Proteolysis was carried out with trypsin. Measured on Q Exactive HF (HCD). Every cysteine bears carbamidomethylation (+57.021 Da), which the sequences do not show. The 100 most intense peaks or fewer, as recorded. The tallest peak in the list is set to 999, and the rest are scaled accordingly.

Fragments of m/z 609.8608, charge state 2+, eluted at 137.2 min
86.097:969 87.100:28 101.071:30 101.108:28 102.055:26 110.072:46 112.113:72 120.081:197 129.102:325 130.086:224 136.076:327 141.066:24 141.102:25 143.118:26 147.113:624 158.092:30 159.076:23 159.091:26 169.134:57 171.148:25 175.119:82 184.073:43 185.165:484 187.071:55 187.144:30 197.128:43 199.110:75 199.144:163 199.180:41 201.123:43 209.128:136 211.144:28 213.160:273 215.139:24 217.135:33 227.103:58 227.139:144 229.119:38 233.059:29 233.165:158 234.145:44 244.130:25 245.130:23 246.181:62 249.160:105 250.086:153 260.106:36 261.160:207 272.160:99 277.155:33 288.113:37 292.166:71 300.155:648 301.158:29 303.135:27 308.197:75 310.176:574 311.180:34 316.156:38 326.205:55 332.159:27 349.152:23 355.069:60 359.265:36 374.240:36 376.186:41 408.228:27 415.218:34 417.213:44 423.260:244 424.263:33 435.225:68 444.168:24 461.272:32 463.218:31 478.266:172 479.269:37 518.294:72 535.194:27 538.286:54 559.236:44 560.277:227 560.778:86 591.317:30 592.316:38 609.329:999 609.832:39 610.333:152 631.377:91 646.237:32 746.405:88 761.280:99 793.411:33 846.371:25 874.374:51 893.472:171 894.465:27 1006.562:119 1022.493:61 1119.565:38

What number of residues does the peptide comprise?
Residues: 12.

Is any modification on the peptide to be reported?
Negative.

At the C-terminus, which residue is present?
It is lysine (K).

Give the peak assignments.
86.097 imm L/I, 147.113 y1, 185.165 a2, 129.102 y1-H2O, 213.160 b2, 130.086 y1-NH3, 120.081 imm F, 893.472 y9, 1006.562 y10, 631.377 y7, 746.405 y8, 518.294 y6, 246.181 y2, 376.186 int. LFD, 374.240 y4, 461.272 y5, 101.108 imm K, 87.100 imm L/I isotope

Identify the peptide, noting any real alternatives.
{"VILFDLGSGAVK": "firm"}

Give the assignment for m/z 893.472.
At m/z 893.472 the ion is y9, which denotes the last 9 residues (FDLGSGAVK), charge 1+.

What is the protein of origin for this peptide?
Glycogen [starch] synthase (gsy-1, Q9U2D9, Caenorhabditis elegans), residues 131 to 142.

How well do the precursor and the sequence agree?
Since the calculated m/z is 609.8583, the error works out to +4.2 ppm.